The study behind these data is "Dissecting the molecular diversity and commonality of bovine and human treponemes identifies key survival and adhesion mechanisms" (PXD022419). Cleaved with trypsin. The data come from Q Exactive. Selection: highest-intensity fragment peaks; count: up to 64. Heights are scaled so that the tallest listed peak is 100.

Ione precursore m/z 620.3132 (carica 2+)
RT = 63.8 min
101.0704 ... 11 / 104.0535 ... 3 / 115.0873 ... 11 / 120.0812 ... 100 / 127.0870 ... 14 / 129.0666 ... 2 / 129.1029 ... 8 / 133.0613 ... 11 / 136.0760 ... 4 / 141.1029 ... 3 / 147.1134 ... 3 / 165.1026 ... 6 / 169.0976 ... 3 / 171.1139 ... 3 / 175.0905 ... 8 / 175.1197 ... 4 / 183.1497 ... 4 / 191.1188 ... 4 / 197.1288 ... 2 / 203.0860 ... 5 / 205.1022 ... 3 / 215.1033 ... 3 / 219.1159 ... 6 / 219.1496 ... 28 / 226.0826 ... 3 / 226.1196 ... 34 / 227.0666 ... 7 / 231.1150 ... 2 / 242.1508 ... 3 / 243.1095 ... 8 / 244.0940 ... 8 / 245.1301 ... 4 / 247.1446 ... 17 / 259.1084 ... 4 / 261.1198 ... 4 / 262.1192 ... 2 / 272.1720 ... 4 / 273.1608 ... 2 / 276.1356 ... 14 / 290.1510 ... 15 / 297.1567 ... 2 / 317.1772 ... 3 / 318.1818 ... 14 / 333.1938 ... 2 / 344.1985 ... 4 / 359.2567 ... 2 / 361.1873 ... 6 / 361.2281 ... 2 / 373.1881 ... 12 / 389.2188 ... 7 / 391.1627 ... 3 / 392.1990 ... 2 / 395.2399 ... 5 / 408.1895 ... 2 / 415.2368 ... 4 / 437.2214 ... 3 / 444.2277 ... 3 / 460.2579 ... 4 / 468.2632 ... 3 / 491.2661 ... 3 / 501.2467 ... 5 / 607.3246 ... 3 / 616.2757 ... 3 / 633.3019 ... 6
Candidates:
1. FVAAFAPQFQN 0.99
Molecular formula: C60H82N14O15; Calculated mass: 1238.6084 Da; Order taken from the database: F1-V2, F5-A6, P7-Q8
Identified fragments:
ion	m/z
y1+	133.0613
y2+	261.1198
y3+	408.1895
y5+	633.3019
b2+	247.1446
b3+	318.1818
b4+	389.2188
b6+	607.3246
y2-H2O+	243.1095
y2-NH3+	244.0940
y3-NH3+	391.1627
y5-NH3+	616.2757
a2+	219.1496
AP-CO internal	141.1029
AP internal	169.0976
VA internal	171.1139
PQ internal	226.1196
VAA internal	242.1508
QF internal	276.1356
AAF internal	290.1510
APQ internal	297.1567
AAFA internal	361.1873
PQF internal	373.1881
FAPQ internal	444.2277
PQFQ internal	501.2467
imm. Q	101.0704
imm. F	120.0812